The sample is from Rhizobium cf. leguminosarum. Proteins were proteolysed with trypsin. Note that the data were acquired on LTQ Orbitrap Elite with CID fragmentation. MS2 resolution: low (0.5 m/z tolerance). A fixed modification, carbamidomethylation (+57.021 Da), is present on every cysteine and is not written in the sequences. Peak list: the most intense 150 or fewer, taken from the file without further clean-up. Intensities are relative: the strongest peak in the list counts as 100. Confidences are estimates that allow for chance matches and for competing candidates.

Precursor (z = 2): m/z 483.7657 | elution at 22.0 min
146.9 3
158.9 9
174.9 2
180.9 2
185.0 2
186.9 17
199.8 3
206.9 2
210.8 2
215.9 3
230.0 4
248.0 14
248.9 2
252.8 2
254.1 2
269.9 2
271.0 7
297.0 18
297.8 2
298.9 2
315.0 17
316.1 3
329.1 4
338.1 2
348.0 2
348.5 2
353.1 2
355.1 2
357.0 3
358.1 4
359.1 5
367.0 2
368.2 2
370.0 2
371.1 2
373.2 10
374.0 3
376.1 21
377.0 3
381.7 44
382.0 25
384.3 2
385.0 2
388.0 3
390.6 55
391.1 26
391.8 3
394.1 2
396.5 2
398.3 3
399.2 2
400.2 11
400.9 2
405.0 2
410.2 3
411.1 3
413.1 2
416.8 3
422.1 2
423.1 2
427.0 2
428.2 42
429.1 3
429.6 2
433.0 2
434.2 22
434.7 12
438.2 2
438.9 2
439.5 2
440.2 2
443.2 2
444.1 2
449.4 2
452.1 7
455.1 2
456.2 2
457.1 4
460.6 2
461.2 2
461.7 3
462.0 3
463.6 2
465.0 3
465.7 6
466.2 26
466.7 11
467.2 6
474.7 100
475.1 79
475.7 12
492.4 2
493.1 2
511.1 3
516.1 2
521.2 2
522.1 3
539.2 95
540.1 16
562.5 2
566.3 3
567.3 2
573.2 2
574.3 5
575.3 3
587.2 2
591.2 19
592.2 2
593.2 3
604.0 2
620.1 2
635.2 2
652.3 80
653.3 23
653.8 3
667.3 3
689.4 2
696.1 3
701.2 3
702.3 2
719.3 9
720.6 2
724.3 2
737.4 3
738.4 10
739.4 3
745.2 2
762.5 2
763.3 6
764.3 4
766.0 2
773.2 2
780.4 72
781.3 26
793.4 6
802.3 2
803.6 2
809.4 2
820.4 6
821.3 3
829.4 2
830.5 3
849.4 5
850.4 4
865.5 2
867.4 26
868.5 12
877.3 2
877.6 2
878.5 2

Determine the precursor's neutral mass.
That works out to 965.517 Da: (m/z − 1.00728) × 2.

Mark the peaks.
146.9: y1, 158.9: a2, 186.9: b2, 248.0: y2, 297.0: b3-H2O, 315.0: b3, 376.1: y3, 377.0: y3 13C, 390.6: y6++, 400.2: a4, 410.2: b4-H2O, 428.2: b4, 429.1: b4 13C, 434.2: y7++, 474.7: p-H2O++, 539.2: y4, 540.1: y4 13C, 591.2: b5, 592.2: b5 13C, 652.3: y5, 653.3: y5 13C, 701.2: b6-H2O, 719.3: b6, 780.4: y6, 781.3: y6 13C, 820.4: b7, 821.3: b7 13C, 849.4: y7-H2O, 867.4: y7, 868.5: y7 13C

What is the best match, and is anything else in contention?
VSQLYQTK
Match probability: 99%
Close rivals: none close

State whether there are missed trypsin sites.
There are none.